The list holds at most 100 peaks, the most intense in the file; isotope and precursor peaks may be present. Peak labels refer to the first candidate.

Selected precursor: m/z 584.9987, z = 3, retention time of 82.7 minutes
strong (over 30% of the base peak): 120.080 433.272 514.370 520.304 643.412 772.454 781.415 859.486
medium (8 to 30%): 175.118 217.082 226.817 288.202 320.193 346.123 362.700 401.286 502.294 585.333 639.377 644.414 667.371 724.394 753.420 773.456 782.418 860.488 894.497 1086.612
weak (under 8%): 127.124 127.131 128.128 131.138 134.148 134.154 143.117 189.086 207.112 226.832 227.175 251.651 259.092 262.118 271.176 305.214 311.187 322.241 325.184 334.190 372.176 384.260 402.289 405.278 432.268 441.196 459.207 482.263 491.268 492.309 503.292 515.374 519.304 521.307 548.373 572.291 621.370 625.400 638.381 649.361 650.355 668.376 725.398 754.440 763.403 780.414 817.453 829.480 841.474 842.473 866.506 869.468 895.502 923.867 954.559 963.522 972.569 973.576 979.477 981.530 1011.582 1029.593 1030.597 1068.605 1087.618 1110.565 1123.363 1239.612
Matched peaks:
mz,ion
175.12,y1 +R
288.20,y2 +L
401.29,y3 +L
514.37,y4 +I
643.41,y5 +E
772.45,y6 +E
859.49,y7 +S
972.57,y8 +L
1029.59,y9 +G
1086.61,y10 +G
433.27,b1 +(+304.21)-Q
520.30,b2 +S
667.37,b3 +F
724.39,b4 +G
781.42,b5 +G
894.50,b6 +L
981.53,b7 +S
1110.57,b8 +E
1239.61,b9 +E
271.18,y2-NH3
384.26,y3-NH3
625.40,y5-H2O
754.44,y6-H2O
841.47,y7-H2O
954.56,y8-H2O
1011.58,y9-H2O
1068.61,y10-H2O
502.29,b2-H2O
649.36,b3-H2O
763.40,b5-H2O
963.52,b7-H2O
405.28,a1
492.31,a2
639.38,a3
753.42,a5
866.51,a6
189.09,internal SE-CO
217.08,internal SE
227.18,internal IL
259.09,internal EE
262.12,internal FGG
346.12,internal SEE
372.18,internal EEI
459.21,internal LSEE
120.08,imm(F)
305.21,tag ion
127.12,reporter
127.13,reporter
128.13,reporter
131.14,reporter
134.15,reporter
134.15,reporter
402.29,y3 13C
503.29,b2-H2O 13C
515.37,y4 13C
521.31,b2 13C
644.41,y5 13C
668.38,b3 13C
725.40,b4 13C
773.46,y6 13C
782.42,b5 13C
842.47,y7-H2O 13C
860.49,y7 13C
895.50,b6 13C
973.58,y8 13C
1030.60,y9 13C
1087.62,y10 13C
Suggested sequence: (+304.21)-QSFGGLSEEILLR (secure, 99%)
Modified residues: a TMTpro tag on the N-terminus
Chemical formula: C72[13C]7H130N18[15N]2O24
Precursor error: +0.0 ppm
Backbone bonds with an ion: 12 of 12
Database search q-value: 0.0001
Residues whose order the peaks leave open: none

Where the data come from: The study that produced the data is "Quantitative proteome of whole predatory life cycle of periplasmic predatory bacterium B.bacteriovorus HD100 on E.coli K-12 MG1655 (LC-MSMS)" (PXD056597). The material is from Bdellovibrio bacteriovorus HD100. The protein sample was treated with trypsin for digestion. The spectra were recorded on Orbitrap Fusion Lumos.